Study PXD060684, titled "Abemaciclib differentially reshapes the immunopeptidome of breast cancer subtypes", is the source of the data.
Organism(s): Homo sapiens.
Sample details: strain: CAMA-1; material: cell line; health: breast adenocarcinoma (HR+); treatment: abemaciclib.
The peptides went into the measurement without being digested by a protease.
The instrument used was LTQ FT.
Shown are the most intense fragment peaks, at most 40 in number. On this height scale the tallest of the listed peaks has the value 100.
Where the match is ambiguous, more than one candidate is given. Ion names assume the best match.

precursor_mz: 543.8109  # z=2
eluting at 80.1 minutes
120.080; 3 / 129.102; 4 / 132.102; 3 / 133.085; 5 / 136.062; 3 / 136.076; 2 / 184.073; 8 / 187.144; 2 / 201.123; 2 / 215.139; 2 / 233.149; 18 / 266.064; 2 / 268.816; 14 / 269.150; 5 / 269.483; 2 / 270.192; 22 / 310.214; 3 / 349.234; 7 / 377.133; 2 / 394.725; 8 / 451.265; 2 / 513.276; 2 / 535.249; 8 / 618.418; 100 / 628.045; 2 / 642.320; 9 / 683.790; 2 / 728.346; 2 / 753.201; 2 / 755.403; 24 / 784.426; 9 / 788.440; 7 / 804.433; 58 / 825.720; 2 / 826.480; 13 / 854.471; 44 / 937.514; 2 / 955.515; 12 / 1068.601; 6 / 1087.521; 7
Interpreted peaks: 132.102 [y1 +L], 233.149 [y2 +T], 270.192 [b2 +RL], 513.276 [b4 +QD], 642.320 [b5 +E], 755.403 [b6 +L], 854.471 [b7 +V], 955.515 [b8 +T], 215.139 [y2-H2O], 937.514 [b8-H2O], 826.480 [a7]
Ranked matches: {"RLQDELVTL": "near certain"}
Formula: C47H83N13O16 | Mass error: -0.8 ppm | Intensity explained: 35% | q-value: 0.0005 | Taxon: Homo sapiens | Precursor neutral mass: 1085.607 Da